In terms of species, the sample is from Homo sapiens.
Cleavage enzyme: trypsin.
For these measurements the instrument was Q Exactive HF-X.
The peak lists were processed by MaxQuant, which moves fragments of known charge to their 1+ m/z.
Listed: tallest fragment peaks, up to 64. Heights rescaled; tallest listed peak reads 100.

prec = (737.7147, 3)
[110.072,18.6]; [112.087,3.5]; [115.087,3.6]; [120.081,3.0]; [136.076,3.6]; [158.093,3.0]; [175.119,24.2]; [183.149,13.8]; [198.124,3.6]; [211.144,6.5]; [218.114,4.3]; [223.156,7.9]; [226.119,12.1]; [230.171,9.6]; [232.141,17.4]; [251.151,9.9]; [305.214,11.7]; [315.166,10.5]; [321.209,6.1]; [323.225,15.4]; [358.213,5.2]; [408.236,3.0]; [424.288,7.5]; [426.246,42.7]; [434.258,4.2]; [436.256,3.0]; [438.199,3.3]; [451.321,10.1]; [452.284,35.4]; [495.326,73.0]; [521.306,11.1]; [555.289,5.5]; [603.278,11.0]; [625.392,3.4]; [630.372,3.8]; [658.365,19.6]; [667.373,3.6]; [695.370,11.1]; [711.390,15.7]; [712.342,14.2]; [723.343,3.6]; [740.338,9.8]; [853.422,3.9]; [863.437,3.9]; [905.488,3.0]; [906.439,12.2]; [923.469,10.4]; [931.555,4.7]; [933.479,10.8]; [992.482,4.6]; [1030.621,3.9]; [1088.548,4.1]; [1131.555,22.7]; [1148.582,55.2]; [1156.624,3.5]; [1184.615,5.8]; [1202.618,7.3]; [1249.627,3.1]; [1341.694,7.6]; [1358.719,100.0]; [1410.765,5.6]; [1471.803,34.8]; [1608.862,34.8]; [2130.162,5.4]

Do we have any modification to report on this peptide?
Yes, it is modified: a TMTpro tag on the N-terminus and trioxidation on C2.

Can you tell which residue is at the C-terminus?
Arginine, R.

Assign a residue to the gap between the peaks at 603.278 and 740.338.
The gap is 137.060, which matches histidine (H), residue mass 137.059.

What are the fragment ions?
175.119 is y(1); 232.141 is y(2); 426.246 is y(4); 555.289 is y(5); 711.390 is y(6); 923.469 is y(8); 1148.582 is y(10); 1358.719 is y(12); 1471.803 is y(13); 1608.862 is y(14); 452.284 is b(1); 603.278 is b(2); 740.338 is b(3); 853.422 is b(4); 158.093 is y(1)-NH3; 408.236 is y(4)-H2O; 906.439 is y(8)-NH3; 1131.555 is y(10)-NH3; 1341.694 is y(12)-NH3; 424.288 is a(1); 712.342 is a(3); 183.149 is int LP-CO; 198.124 is int PQ-CO; 211.144 is int LP; 223.156 is int HL-CO; 226.119 is int PQ; 251.151 is int HL; 436.256 is int PIPQ; 438.199 is int PQPD; 723.343 is int PQPDRE; 110.072 is Imm-H; 112.087 is Imm-R-NH3; 120.081 is Imm-F; 305.214 is intact tag

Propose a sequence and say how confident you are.
(+304.21)-FC(+47.98)HLPIPQPDREPPGR
Confidence: 0.90

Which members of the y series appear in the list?
y1, y2, y4, y5, y6, y8, y10, y12, y13 and y14.

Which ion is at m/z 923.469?
The annotation at m/z 923.469 is y(8), which stands for the last 8 residues (PDREPPGR), charge 1+.

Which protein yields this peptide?
Latent-transforming growth factor beta-binding protein 2 (LTBP2, Q14767), residues 426 to 441.